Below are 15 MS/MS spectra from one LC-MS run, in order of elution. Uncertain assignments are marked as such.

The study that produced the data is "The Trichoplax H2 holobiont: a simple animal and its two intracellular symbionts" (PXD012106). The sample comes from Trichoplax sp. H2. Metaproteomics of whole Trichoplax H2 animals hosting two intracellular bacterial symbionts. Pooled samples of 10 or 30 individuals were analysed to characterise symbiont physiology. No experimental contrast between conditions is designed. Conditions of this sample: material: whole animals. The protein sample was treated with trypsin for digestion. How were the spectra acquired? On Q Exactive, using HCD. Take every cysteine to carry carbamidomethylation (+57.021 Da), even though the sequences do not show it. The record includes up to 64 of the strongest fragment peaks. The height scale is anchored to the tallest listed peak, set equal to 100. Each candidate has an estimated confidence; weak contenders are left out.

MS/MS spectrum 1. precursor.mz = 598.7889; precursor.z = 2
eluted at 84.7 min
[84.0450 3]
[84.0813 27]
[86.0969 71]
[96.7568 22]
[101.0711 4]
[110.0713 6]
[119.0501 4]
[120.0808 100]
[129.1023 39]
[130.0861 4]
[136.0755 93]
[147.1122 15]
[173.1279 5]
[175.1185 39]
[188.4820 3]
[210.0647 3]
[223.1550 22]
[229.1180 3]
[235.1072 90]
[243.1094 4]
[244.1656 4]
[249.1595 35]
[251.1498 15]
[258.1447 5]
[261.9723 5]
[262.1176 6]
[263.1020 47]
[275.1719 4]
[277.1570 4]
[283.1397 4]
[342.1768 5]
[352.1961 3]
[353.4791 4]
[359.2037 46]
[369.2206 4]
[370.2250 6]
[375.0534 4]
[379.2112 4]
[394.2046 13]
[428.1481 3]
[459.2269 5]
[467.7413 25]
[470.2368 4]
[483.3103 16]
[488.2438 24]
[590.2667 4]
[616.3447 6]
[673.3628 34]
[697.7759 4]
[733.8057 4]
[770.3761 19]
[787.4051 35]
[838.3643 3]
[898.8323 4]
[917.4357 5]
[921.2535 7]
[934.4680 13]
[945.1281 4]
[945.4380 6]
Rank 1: DFFNGKEPSR (confident, 99%)
Calculated mass: 1195.5622 Da
Error: +0.9 ppm
Backbone bonds with an ion: 7 of 9
Observed mass: 1195.563 Da
Fragment annotation:
imm(E-H2O)	84.05
imm(K-NH3)	84.08
imm(F)	120.08
y1	175.12
a2	235.11
KE internal	258.14
FN internal	262.12
b2	263.10
y3-NH3	342.18
y3	359.20
y7^2	394.20
y8-NH3^2	459.23
y8^2	467.74
y4-H2O	470.24
y4	488.24
parent-NH3^2	590.27
y5	616.34
y6	673.36
y7-NH3	770.38
y7	787.41
b7	838.36
y8-NH3	917.44
y8	934.47

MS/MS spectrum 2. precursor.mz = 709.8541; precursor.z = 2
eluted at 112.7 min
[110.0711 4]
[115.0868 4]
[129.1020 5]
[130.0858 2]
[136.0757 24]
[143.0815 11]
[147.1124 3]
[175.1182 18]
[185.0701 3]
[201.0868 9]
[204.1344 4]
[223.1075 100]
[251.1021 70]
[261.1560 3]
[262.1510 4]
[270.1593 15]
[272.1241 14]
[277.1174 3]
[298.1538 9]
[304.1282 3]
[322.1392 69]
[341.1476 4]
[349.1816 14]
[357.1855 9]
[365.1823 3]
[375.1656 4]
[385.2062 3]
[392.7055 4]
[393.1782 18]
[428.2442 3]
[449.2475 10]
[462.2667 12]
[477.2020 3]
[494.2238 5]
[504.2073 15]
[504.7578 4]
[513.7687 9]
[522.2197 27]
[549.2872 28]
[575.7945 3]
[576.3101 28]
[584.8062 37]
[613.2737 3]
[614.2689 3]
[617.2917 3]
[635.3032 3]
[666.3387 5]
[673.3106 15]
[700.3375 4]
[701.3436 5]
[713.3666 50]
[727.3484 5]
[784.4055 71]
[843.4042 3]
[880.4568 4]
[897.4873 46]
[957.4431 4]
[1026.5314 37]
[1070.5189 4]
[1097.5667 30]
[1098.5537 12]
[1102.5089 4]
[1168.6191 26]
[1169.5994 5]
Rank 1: SYAAEIAHNISSR (confident, 99%)
Calculated mass: 1417.6950 Da
Error: -0.9 ppm
Backbone bonds with an ion: 12 of 12
Observed mass: 1417.694 Da
Fragment annotation:
imm(H)	110.07
AA-CO internal	115.09
imm(Y)	136.08
AA internal	143.08
y1	175.12
AE internal	201.09
a2	223.11
b2	251.10
y2	262.15
AAE internal	272.12
b3-H2O	304.13
b3	322.14
y3	349.18
y6^2	357.19
a4	365.18
b4-H2O	375.17
AAEI internal	385.21
y7^2	392.71
b4	393.18
y8^2	449.25
y4	462.27
a5	494.22
b5-H2O	504.21
y9^2	513.77
b5	522.22
y10^2	549.29
y11-H2O^2	575.79
y5	576.31
y11^2	584.81
b6-H2O	617.29
b6	635.30
y12^2	666.34
parent-NH3^2	701.34
y6	713.37
y7	784.41
b8	843.40
y8-NH3	880.46
y8	897.49
b9	957.44
y9	1026.53
b10	1070.52
y10	1097.57

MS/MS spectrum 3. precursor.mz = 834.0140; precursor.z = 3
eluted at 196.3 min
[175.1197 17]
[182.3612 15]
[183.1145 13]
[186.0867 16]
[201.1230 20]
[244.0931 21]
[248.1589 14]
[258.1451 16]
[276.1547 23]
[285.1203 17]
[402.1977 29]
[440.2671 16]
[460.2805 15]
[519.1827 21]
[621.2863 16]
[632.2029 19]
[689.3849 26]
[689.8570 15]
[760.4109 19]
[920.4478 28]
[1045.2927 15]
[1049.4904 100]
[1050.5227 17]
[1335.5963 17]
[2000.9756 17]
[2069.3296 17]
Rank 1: NADM(ox)AEDM(ox)QQDAVECATQALEK (probable, 90%)
Calculated mass: 2499.0200 Da
Error: +0.1 ppm
Backbone bonds with an ion: 8 of 21
Observed mass: 2499.020 Da
Fragment annotation:
b2	186.09
QD internal	244.09
y2-H2O	258.15
y2	276.15
y4	460.28
b5	519.18
y6	689.38
y7	760.41
y8	920.45
y9	1049.49

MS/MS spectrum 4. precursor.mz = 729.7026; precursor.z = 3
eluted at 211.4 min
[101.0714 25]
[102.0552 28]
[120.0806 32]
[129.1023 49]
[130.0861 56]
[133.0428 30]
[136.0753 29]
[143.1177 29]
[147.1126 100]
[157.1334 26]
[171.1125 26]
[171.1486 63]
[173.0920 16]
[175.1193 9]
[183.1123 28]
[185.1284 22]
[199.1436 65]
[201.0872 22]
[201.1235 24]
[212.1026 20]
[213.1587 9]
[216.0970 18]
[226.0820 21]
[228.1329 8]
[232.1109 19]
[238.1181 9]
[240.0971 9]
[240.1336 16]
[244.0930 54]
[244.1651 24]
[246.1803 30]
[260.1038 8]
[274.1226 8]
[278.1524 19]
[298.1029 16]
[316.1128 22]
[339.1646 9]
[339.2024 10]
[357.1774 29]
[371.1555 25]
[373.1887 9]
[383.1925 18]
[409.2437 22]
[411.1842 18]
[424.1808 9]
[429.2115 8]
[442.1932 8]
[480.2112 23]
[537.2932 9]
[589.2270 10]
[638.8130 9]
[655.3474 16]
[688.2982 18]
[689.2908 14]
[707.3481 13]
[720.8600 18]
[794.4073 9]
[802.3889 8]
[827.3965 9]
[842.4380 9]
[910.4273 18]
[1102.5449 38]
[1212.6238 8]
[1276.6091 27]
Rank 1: VVISAPSADAPMFVM(ox)GVNHTK (probable, 85%)
Calculated mass: 2186.0864 Da
Error: -0.2 ppm
Backbone bonds with an ion: 5 of 20
Observed mass: 2186.086 Da
Fragment annotation:
imm(F)	120.08
y1-H2O	129.10
y1-NH3	130.09
y1	147.11
a2	171.15
b2	199.14
PSAD internal	371.16
PSADA internal	442.19
y11^2	638.81
y6	655.35
y7	802.39
y11-CH4SO	1212.62
y11	1276.61
Probable co-eluting peptide: EADLCVLAENCDEQQYVK (3+), giving b2 201.09, y2 246.18, b3 316.11, y3 409.24, b5 589.23, b6 688.30, y6 794.41

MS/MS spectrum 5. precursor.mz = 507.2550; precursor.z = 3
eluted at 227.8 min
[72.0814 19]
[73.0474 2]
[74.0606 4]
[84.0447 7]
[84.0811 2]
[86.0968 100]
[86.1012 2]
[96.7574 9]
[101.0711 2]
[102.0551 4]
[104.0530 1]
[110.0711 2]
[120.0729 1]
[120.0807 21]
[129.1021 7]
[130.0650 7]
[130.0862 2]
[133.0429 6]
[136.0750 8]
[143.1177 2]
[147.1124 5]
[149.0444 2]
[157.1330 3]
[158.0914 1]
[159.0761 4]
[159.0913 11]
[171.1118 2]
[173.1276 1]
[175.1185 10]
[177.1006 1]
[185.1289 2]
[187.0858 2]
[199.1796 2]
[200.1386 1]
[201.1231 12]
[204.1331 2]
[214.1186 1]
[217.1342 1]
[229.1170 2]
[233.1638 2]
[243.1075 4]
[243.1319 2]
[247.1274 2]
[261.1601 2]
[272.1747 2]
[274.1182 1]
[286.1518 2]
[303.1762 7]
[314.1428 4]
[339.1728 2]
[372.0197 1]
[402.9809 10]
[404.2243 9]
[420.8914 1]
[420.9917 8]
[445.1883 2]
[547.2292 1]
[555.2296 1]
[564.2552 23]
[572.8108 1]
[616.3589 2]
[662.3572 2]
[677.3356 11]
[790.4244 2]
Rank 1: VNQAMWLLCTGAR (confident, 99%)
Calculated mass: 1518.7435 Da
Error: -0.2 ppm
Backbone bonds with an ion: 7 of 12
Observed mass: 1518.743 Da
Fragment annotation:
imm(V)	72.08
imm(T)	74.06
imm(Q-NH3)	84.04
imm(L/I)	86.10
imm(Q)	101.07
imm(M)	104.05
imm(C(cam))	133.04
y1-NH3	158.09
TG internal	159.08
imm(W)	159.09
y1	175.12
b2	214.12
NQ internal	243.11
y5-NH3^2	274.12
y3-NH3	286.15
y3	303.18
NQA internal	314.14
y6^2	339.17
y4	404.22
NQAM internal	445.19
y5-NH3	547.23
y5	564.26
y6	677.34
y7	790.42

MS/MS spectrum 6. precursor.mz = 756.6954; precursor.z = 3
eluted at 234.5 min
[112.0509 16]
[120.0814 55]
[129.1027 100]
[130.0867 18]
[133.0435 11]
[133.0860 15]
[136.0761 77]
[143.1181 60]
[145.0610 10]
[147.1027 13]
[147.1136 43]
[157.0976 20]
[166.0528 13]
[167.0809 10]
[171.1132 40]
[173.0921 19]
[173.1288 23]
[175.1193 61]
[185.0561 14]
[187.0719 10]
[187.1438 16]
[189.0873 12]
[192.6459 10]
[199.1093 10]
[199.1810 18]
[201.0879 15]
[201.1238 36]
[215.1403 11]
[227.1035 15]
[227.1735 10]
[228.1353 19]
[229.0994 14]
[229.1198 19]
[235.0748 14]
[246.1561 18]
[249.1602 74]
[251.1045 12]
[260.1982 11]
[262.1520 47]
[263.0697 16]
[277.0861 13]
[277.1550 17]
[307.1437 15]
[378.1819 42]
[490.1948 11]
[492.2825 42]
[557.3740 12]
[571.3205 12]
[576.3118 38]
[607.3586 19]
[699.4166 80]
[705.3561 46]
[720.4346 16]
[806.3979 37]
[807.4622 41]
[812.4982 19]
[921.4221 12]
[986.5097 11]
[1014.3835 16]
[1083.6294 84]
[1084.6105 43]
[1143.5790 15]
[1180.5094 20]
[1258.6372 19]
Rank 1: AVTCLDLTTLSGDDTETNVSR (probable, 90%)
Calculated mass: 2267.0587 Da
Error: +2.5 ppm
Backbone bonds with an ion: 8 of 20
Observed mass: 2267.064 Da
Fragment annotation:
imm(C(cam))	133.04
a2	143.12
b2	171.11
y1	175.12
y2	262.15
TCLD internal	490.19
y5	576.31
y6	705.36
y7	806.40
y8	921.42
y11	1180.51

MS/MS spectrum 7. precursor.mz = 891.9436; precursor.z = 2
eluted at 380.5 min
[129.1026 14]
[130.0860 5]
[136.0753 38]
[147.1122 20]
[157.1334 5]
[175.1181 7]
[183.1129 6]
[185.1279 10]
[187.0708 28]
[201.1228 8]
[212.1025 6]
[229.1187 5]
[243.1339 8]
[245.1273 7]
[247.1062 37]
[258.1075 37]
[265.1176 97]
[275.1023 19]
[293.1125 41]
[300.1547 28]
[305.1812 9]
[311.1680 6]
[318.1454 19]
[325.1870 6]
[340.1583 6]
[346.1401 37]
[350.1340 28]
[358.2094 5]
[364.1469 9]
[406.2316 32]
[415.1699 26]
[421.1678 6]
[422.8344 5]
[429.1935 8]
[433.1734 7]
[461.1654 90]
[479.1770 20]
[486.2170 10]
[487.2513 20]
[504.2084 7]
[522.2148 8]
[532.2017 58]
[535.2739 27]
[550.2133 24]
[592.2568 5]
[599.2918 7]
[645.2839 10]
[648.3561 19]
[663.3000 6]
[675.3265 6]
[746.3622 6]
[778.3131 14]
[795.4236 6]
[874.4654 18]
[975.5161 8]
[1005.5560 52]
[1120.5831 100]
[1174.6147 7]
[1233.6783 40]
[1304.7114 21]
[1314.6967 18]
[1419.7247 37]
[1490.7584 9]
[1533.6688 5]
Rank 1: EYADALDIPFLETSAK (confident, 99%)
Calculated mass: 1781.8723 Da
Error: +0.2 ppm
Backbone bonds with an ion: 12 of 15
Observed mass: 1781.873 Da
Fragment annotation:
y1-H2O	129.10
y1-NH3	130.09
imm(Y)	136.08
y1	147.11
AL-CO internal	157.13
AL internal	185.13
AD internal	187.07
y2-NH3	201.12
LD internal	229.12
LE internal	243.13
PF internal	245.13
ADA internal	258.11
a2	265.12
b2-H2O	275.10
b2	293.11
DAL internal	300.15
y3	305.18
b3-H2O	346.14
YAD internal	350.13
IPF internal	358.21
b3	364.15
y4	406.23
YADA internal	421.17
b4-H2O	461.17
b4	479.18
PFLE internal	487.25
a5	522.21
b5-H2O	532.20
y5	535.27
b5	550.21
b6-H2O	645.28
y6	648.36
b6	663.30
b7	778.31
y7	795.42
y8-H2O	874.47
y9	1005.56
y10	1120.58
y11	1233.68
y12	1304.71
y13	1419.72
y14	1490.76

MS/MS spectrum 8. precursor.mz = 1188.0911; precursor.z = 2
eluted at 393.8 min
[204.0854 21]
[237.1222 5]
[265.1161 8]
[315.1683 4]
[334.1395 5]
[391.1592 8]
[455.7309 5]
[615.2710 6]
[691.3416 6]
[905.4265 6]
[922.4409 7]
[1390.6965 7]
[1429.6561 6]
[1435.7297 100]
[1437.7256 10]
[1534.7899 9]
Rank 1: TYSVDFQVPDSAATATAFLSGVK (possible, 60%)
Observed mass: 2374.168 Da
Fragment annotation:
a2	237.12
b2	265.12
AATA internal	315.17
b3-H2O	334.14
DFQ internal	391.16
b8-H2O	922.44
y15	1435.73
y16	1534.79

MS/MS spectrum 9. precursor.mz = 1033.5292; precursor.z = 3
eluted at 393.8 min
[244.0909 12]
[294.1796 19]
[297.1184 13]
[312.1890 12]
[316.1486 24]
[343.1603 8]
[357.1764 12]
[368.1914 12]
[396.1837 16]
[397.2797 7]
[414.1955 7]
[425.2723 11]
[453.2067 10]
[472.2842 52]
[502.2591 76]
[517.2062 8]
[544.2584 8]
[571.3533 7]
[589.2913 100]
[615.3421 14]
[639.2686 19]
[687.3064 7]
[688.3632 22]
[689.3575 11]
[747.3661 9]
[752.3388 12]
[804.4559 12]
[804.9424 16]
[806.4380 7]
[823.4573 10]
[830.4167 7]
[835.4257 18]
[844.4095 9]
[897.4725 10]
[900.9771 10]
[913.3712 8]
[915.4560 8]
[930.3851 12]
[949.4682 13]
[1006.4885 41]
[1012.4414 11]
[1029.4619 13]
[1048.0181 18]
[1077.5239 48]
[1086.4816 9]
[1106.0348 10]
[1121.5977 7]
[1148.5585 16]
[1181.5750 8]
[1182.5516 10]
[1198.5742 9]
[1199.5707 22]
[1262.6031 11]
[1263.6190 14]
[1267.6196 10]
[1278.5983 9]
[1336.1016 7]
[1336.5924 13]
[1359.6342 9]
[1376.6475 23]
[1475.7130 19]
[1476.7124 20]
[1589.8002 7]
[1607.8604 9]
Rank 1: AVDQCLNEVGLPTLIVNNAAGNFVSPTER (confident, 99%)
Calculated mass: 3097.5502 Da
Error: +5.0 ppm
Backbone bonds with an ion: 17 of 28
Observed mass: 3097.566 Da
Fragment annotation:
DQ internal	244.09
LPT-H2O internal	294.18
LPT internal	312.19
VDQ internal	343.16
LNE internal	357.18
b4-H2O	396.18
b4	414.20
LPTL internal	425.27
y4	502.26
DQCL internal	517.21
y5	589.29
b6	687.31
y6	688.36
y7	835.43
b8-NH3	913.37
b8	930.39
y8	949.47
y9	1006.49
b9-NH3	1012.44
b9	1029.46
y10	1077.52
b10	1086.48
y11	1148.56
b11	1199.57
y12	1262.60
b12-H2O	1278.60
y13	1376.65
y14	1475.71
y14 13C	1476.71

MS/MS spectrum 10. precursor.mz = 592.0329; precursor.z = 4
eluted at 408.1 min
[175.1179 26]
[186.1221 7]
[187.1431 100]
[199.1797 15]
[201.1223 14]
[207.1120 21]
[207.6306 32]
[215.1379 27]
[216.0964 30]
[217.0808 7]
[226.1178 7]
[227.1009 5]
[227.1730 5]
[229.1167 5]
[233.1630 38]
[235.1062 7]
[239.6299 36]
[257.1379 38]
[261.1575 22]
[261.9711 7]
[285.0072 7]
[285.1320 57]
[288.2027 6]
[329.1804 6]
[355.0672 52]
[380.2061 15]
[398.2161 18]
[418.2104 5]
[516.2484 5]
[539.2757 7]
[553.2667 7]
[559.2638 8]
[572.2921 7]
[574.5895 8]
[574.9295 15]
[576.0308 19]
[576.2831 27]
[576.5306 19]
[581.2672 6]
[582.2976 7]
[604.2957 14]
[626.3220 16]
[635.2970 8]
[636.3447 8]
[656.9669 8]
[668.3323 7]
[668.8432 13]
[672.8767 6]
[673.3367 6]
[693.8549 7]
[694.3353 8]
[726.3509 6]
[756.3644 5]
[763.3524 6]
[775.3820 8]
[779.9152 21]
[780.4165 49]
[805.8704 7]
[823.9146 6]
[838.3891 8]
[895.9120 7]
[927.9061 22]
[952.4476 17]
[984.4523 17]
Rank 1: HFILDECDKMLEQLDM(ox)RR (possible, 50%); or HFILDECDKM(ox)LEQLDMRR (possible, 40%)
The site of the modification is ambiguous.
Observed mass: 2364.102 Da
Fragment annotation (best match):
y1	175.12
y3-CH4SO^2	207.63
y3^2	239.63
a2	257.14
b2	285.13
b3-H2O	380.21
b3	398.22
parent-CH4SO^4	576.03
parent-CH4SO^4 13C	576.28
parent-CH4SO^4 13C2	576.53
y9^2	604.30
b5	626.32
y12^2	805.87
y14-CH4SO^2	895.91
y14^2	927.91
y15-CH4SO^2	952.45
y15^2	984.45

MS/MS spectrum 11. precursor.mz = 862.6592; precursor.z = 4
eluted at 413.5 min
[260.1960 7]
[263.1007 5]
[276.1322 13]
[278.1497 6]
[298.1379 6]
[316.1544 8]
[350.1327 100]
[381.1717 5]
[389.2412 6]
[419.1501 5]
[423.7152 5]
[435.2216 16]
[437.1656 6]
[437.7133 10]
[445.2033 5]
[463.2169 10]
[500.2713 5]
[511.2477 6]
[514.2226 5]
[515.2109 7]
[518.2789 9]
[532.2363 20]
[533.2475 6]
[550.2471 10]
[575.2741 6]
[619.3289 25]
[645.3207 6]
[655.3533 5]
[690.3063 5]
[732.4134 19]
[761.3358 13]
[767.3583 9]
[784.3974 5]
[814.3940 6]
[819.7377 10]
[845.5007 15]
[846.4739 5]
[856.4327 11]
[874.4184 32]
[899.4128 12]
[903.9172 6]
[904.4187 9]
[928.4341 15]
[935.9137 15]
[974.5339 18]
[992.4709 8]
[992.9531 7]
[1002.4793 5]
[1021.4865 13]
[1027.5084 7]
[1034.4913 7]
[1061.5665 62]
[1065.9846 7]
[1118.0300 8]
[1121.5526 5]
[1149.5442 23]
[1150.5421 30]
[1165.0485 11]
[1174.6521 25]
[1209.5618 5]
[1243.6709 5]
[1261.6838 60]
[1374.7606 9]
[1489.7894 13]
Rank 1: FRCPEALFQPAFLGM(ox)ESAGIHETTYNSVMK (probable, 85%)
Calculated mass: 3446.6098 Da
Error: -0.6 ppm
Backbone bonds with an ion: 7 of 29
Observed mass: 3446.608 Da
Fragment annotation:
y2	278.15
b6^2	381.17
b7^2	437.71
b8^2	511.25
b9^2	575.27
b6	761.34
b7	874.42
y17-CH4SO^2	903.92
y17-CH4SO^2 13C	904.42
y17^2	935.91
b8	1021.49
y19^2	1065.98
a9	1121.55
b9	1149.54
b9 13C	1150.54

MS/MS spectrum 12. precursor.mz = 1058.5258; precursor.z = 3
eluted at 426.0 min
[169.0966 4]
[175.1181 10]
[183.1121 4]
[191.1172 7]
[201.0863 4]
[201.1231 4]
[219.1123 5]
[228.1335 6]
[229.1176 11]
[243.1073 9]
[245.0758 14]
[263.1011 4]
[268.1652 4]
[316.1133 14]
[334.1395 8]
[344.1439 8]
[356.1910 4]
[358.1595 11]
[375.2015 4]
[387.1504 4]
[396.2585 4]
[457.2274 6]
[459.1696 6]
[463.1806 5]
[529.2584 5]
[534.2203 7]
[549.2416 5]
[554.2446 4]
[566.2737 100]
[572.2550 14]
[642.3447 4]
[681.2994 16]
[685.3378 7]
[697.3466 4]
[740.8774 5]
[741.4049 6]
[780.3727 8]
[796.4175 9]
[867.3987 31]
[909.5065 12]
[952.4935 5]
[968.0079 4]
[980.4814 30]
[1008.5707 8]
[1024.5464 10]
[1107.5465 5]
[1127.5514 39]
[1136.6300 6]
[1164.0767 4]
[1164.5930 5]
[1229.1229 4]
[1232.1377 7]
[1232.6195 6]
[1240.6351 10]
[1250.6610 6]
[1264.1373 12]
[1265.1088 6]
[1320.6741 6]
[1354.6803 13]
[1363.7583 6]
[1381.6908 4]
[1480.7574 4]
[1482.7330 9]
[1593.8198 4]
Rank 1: AFDEAIAELDSLAEDSYKDSTLIM(ox)QLLR (probable, 90%)
Calculated mass: 3172.5486 Da
Error: +2.2 ppm
Backbone bonds with an ion: 8 of 27
Observed mass: 3172.556 Da
Fragment annotation:
y1	175.12
a2	191.12
b2	219.11
b3	334.14
b4	463.18
b5	534.22
y19^2	1107.55
y20^2	1164.08
y22-CH4SO^2	1232.14
y22^2	1264.14
y23^2	1320.67

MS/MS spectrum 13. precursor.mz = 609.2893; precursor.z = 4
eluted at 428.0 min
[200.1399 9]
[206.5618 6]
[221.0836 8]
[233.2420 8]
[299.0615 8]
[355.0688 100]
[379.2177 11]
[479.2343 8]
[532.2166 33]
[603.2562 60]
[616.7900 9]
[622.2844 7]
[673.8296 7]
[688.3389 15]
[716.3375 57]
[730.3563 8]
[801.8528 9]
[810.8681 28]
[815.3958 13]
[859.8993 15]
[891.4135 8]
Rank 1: MREDAIVCNIGHFDCELQVK (probable, 90%)
Calculated mass: 2433.1239 Da
Error: +1.7 ppm
Backbone bonds with an ion: 7 of 19
Observed mass: 2433.128 Da
Fragment annotation:
b4	532.22
b5	603.26
y10^2	616.79
a6	688.34
b6	716.34
y12^2	730.36
y13-NH3^2	801.85
b7	815.40
y14^2	859.90
y7	891.41

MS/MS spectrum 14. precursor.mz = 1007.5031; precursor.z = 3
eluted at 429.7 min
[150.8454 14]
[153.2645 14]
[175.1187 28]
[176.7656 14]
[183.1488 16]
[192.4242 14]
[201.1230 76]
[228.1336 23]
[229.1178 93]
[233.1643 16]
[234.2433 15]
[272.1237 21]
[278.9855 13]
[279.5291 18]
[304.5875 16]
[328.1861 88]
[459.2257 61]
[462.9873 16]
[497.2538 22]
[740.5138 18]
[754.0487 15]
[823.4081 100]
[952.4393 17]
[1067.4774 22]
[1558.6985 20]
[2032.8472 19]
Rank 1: DLVMLLYETALLSSGFSLDEPQTHANR (probable, 90%)
Calculated mass: 3019.4961 Da
Error: -2.9 ppm
Backbone bonds with an ion: 9 of 26
Observed mass: 3019.487 Da
Fragment annotation:
y1	175.12
a2	201.12
b2	229.12
b3	328.19
b4	459.23
y4	497.25
y7	823.41
y8	952.44
y9	1067.48
y14	1558.70

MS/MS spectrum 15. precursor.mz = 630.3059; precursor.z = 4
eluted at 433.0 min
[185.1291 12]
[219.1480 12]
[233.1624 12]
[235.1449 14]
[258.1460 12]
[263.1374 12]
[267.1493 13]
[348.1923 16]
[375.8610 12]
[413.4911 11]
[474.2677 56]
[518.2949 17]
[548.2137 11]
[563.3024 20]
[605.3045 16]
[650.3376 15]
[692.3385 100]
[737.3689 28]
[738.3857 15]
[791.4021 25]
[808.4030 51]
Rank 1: LAYVALDFEQEMQTAASSSSLEK (probable, 90%)
Calculated mass: 2517.1945 Da
Error: +0.0 ppm
Backbone bonds with an ion: 7 of 22
Observed mass: 2517.194 Da
Fragment annotation:
b2	185.13
y2-H2O	258.15
b3	348.19
b5	518.29
y5	563.30
y6	650.34
y7	737.37
y8	808.40